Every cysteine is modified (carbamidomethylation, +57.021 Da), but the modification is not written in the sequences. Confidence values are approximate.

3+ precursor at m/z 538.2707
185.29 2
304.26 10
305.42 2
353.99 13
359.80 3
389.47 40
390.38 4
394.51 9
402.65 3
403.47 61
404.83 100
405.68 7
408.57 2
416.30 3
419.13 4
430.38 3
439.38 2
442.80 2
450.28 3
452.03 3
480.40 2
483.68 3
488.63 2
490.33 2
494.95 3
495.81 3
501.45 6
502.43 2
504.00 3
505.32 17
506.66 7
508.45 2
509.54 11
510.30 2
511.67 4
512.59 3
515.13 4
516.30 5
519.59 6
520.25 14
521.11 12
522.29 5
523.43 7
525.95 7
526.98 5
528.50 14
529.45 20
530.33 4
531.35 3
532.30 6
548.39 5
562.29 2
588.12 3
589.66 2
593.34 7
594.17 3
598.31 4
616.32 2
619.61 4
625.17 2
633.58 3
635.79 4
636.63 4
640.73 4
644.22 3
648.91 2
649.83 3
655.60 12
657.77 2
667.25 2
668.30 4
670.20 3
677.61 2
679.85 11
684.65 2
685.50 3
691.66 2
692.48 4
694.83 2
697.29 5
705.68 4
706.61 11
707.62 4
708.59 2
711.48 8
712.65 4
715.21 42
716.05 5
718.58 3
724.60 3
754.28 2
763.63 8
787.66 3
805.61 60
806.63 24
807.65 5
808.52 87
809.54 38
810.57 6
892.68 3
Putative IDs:
- SPASLHLVPYEDER - 99%
PTMs: none | Precursor mass error: +0.6 ppm | Bond coverage: 7 of 13 | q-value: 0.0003 | Observed mass: 1611.790 Da | Order not shown by the fragments: A3-L7, E11-D12, E13-R14
Assignments:
| m/z | ion |
|---|---|
| 404.83 | y6++ |
| 808.52 | y6+ |
| 403.47 | b8++ |
| 805.61 | b8+ |
| 715.21 | y12++ |
| 809.54 | y6+ isotope |
| 806.63 | b8+ isotope |
| 353.99 | b7++ |
| 655.60 | b12++ |
| 509.54 | y13+++ |
| 706.61 | b7+ |
| 304.26 | y2+ |
| 394.51 | b8-H2O++ |
| 711.48 | y5+ |
| 763.63 | y13++ |
| 548.39 | y4+ |
| 712.65 | y5+ isotope |
| 707.62 | b7+ isotope |

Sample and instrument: Source organism: Selaginella moellendorffii. Sample conditions: run type: fraction series; material: green tissue; extract: native protein extract, size exclusion chromatography; fraction: SEC fraction 30. The digestion used trypsin. Acquisition instrument: Orbitrap Fusion Lumos. Fragment tolerance: 0.5 m/z.